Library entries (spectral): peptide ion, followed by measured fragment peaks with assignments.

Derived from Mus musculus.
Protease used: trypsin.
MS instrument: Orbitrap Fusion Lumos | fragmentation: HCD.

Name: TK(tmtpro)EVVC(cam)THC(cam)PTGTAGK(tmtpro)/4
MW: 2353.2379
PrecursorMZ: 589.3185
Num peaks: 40
102.055 8 imm. E
110.071 7 imm. H
183.113 5
194.648 17
201.124 6
226.164 5 y1++
230.171 7
267.683 9 b2++
298.097 7 HC(cam) internal
305.215 23 tag ion
332.204 17 b3++
367.741 4
381.738 4 b4++
388.289 16
399.145 8 C(cam)TH internal
451.321 24 y1+
461.305 12
508.342 100 y2+
534.358 41 b2+
559.176 9 C(cam)THC(cam) internal
579.380 29 y3+
616.345 5
630.342 6 b8++
638.856 4
658.246 12
663.401 56 b3+
696.360 10
710.358 18 b9++
737.449 7 y5+
761.396 7
762.470 13 b4+
787.893 5 y12-H2O++
796.897 6 y12++
837.920 6 b12++
861.539 5 b5+
879.437 10 b13-H2O++
897.337 6
917.540 9 y7-H2O+
935.551 16 y7+
996.404 5
Confidence in the match: 0.99

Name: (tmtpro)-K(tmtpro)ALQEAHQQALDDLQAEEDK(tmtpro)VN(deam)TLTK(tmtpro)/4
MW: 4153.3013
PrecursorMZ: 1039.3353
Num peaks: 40
110.071 18 imm. H
178.257 97
178.267 43
230.170 57
305.215 36 tag ion
388.289 13
451.319 59 y1+
461.325 14 b3++
525.350 16 b4++
552.369 27 y2+
584.315 14
589.875 29 b5++
625.393 48 b6++
665.454 22 y3+
679.924 28
693.919 47 b7++
702.432 20
706.953 34 y7++
737.519 17 b1+
757.950 39 b8++
766.502 100 y4+
821.975 38 b9++
857.497 35 b10++
881.528 85 y5+
914.041 19 b11++
921.640 16 b3+
929.027 22 y11++
972.057 33
980.593 25 y6+
1029.072 31 b13++
1049.703 18 b4+
1050.095 14
1130.615 16
1150.141 18
1178.741 23 b5+
1249.770 22 b6+
1332.711 22
1333.397 14
1386.830 14 b7+
1387.820 14
Confidence in the match: 0.99

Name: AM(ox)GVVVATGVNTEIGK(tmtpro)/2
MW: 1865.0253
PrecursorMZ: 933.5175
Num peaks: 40
138.055 37
149.123 27
149.132 47
149.141 73
149.151 100
149.161 46
149.170 32
178.259 97
219.080 48 b2+
230.171 43
276.101 45 b3+
304.132 23 M(ox)GV internal
305.214 27 tag ion
347.175 42 a4+
348.257 64
375.169 47 b4+
420.241 27
429.217 24
446.242 33 a5+
451.320 40 y1+
474.238 32 b5+
508.341 98 y2+
612.308 30
621.426 53 y3+
750.467 24 y4+
761.409 25
874.499 48
888.488 29
897.000 23
965.559 35 y6+
975.493 26
992.517 95
1121.650 27 y8+
1222.700 40 y9+
1293.736 43 y10+
1446.776 88
1706.872 78
1708.852 28
1709.870 45
1711.877 49
Confidence in the match: 0.99

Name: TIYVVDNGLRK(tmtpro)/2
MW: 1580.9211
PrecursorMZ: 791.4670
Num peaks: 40
136.075 17 imm. Y
175.119 6
178.053 6
178.259 100
187.144 24 a2+
210.026 11
215.139 25 b2+
230.170 14
288.203 8
289.187 6
290.222 6
305.214 10 tag ion
348.255 8
350.274 7
378.202 22 b3+
411.897 7
446.288 32 y5++
451.320 12 y1+
458.215 7
476.133 7
602.362 9
684.403 15 y9++
712.261 7
734.443 13
736.451 9
874.546 7 y5-NH3+
891.572 21 y5+
1006.596 19 y6+
1105.670 26 y7+
1131.621 12 b10+
1149.629 19
1329.030 8
1367.801 11 y9+
1408.788 9
1421.613 7
1421.793 38
1423.801 23
1424.798 44
1427.810 33
1450.959 8
Confidence in the match: 0.99

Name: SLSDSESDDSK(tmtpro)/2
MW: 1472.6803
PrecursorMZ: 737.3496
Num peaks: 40
149.128 11
149.138 16
149.148 34
149.158 18
149.167 13
149.176 7
173.128 100 a2+
175.071 9 SD-CO internal
178.255 8
178.264 24
189.087 8 SE-CO internal
199.071 12 SE-H2O internal
201.123 45 b2+
203.066 23 SD internal
210.025 13
217.082 14 SE internal
230.170 13
272.088 17 SDS-H2O internal
286.104 8
288.155 8 b3+
290.098 16 SDS internal
305.214 14 tag ion
332.108 7 DSE internal
385.172 8 b4-H2O+
388.289 8
401.131 14
403.183 9 b4+
419.140 10 SDSE internal
451.320 58 y1+
538.352 69 y2+
653.380 47 y3+
673.384 14
768.407 45 y4+
837.428 12 y5-H2O+
855.438 96 y5+
966.470 12 y6-H2O+
984.479 29 y6+
1071.514 20 y7+
1186.540 12 y8+
1273.574 16 y9+
Confidence in the match: 0.99